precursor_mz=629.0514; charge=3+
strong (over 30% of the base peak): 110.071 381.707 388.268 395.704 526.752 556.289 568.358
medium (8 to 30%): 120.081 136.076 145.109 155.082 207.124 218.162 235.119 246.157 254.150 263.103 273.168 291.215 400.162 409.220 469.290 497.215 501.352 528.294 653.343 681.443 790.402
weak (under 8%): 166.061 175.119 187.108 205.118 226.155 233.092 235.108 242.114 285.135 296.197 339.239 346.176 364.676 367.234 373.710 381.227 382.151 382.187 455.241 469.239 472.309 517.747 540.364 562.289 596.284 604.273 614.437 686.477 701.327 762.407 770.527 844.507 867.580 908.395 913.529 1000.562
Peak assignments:
- Y immonium, 136.076
- tag ion, 145.109
- internal SPG, 242.114
- internal PGV, 254.150
- b(1), 273.168
- y(1), 291.215
- internal PVV, 296.197
- internal PGVI, 367.234
- y(2), 388.268
- b(3), 469.290
- y(3), 501.352
- a(4), 540.364
- b(4), 568.358
- y(4), 614.437
- b(5), 681.443
- y(6), 770.527
- b(6), 844.507
- y(7), 867.580
- b(7)-18, 913.529
- b(8)-18, 1000.562
Proposed sequence: [+144.1021]-QPVVIYSSPGVILPK[+144.1021] (99%)
Modifications: an iTRAQ 4-plex tag on the N-terminus and an iTRAQ 4-plex tag on K15; Chemical formula: C84[13C]6H149N19[15N]2O22; Calculated mass: 1884.1328 Da; Mass error: -0.2 ppm; Intensity explained: 34%; Bond coverage: 11 of 14; From protein: Carnitine O-acetyltransferase (Crat, P47934); Organism: Mus musculus; Measured neutral mass: 1884.132 Da; Stretches of unproven order: P2-V3, G10-V11

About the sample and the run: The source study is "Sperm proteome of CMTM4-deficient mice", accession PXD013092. Taxon: Mus musculus. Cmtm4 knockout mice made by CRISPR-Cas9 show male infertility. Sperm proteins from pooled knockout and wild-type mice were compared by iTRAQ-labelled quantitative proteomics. The sample: material: sperm; itraq mix: Cmtm4 knockout and wild type. Peptides were generated by digestion with trypsin. For these measurements the instrument was Q Exactive.